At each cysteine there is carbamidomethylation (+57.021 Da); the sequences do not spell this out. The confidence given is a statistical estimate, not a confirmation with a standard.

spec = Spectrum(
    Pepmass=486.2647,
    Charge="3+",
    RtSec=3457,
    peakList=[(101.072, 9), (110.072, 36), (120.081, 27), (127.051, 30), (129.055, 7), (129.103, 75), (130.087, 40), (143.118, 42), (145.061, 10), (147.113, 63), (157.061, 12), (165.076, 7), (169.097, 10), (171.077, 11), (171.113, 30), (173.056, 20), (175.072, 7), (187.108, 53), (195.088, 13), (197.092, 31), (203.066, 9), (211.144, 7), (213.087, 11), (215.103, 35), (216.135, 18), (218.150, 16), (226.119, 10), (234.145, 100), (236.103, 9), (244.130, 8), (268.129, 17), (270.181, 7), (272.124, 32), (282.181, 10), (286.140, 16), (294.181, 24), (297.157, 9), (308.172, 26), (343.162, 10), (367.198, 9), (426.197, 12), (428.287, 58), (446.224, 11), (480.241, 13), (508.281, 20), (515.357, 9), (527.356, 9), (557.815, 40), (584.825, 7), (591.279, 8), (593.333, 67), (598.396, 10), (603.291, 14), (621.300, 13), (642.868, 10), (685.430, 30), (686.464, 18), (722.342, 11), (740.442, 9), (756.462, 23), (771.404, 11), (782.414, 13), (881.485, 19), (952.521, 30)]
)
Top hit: GDVAVVRINSPN[Deamidated]SK
Est. probability: 98%
Molecular formula: C61H105N19O22
Precursor error: +2.8 ppm
Intensity explained: 43%
From protein: Trifunctional enzyme subunit alpha, mitochondrial (HADHA, P40939)
Annotated peaks: 147.113 = y1, 234.145 = y2, 446.224 = y4, 508.281 = y9^2, 557.815 = y10^2, 593.333 = y11^2, 642.868 = y12^2, 173.056 = b2, 272.124 = b3, 343.162 = b4, 129.103 = y1-H2O, 130.087 = y1-NH3, 216.135 = y2-H2O, 215.103 = y4-NH3^2, 584.825 = y11-NH3^2, 145.061 = a2, 244.130 = a3, 270.181 = VAV internal, 286.140 = DVA internal

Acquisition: The biological source of the sample is Homo sapiens. Sample details: method: Q Exactive, LC-MS/MS. Cleavage enzyme: trypsin. The data were collected using HCD fragmentation.